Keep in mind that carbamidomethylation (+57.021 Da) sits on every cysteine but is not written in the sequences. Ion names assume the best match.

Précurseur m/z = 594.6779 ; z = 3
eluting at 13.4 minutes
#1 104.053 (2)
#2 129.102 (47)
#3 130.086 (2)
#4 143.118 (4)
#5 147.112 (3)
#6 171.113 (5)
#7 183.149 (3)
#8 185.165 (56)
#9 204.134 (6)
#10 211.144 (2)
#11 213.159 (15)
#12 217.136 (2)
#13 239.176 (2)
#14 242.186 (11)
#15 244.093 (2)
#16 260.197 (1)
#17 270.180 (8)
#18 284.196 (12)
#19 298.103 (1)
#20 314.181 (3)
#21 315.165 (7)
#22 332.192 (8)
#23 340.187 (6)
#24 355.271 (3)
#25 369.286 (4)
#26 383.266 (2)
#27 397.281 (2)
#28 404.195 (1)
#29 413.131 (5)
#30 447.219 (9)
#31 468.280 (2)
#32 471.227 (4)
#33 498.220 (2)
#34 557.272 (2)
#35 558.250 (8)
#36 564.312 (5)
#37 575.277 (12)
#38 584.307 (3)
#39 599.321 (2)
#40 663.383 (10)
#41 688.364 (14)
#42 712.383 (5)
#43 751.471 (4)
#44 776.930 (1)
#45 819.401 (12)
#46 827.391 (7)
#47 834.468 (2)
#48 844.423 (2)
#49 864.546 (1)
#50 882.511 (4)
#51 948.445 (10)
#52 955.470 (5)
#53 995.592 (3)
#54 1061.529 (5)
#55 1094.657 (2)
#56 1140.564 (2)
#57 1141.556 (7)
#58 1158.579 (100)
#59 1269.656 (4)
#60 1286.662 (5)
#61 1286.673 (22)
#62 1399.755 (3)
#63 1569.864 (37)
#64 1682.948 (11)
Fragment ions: {"104.053": "imm. M", "129.102": "y1-18", "130.086": "y1-17", "143.118": "LG-28 internal", "147.112": "y1", "171.113": "LG internal", "183.149": "PL-28 internal", "185.165": "a2", "204.134": "y2", "211.144": "PL internal", "213.159": "b2", "242.186": "a3", "244.093": "QD internal", "270.180": "b3", "284.196": "LGL internal", "314.181": "y3-18", "315.165": "y3-17", "332.192": "y3", "340.187": "PLE internal", "355.271": "a4", "383.266": "b4", "397.281": "LGLI internal", "447.219": "y4", "468.280": "KPLE internal", "471.227": "PLEM internal", "557.272": "y5-18", "558.250": "y5-17", "575.277": "y5", "584.307": "PLEML internal", "688.364": "y6", "776.930": "y14-17(2+)", "819.401": "y7", "948.445": "y8", "1061.529": "y9", "1094.657": "b10", "1140.564": "y10-18", "1141.556": "y10-17", "1158.579": "y10", "1269.656": "y11-17", "1286.673": "y11", "1399.755": "y12", "1569.864": "y14", "1682.948": "y15"}
Top hit: VLGLIKPLEMLQDQGK
Match confidence: firm
Close rivals: -
Precursor error: -0.1 ppm; Backbone bonds with an ion: 15 of 15; Residues the ladder does not order: none

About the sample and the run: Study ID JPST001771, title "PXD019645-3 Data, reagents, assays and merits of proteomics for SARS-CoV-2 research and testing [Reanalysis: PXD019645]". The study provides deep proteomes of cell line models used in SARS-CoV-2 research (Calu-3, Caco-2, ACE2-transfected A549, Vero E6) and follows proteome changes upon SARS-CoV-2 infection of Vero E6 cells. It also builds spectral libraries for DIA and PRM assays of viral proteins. Conditions of this sample: material: cells. Proteins were subjected to digestion with trypsin. MS instrument: Orbitrap Fusion Lumos.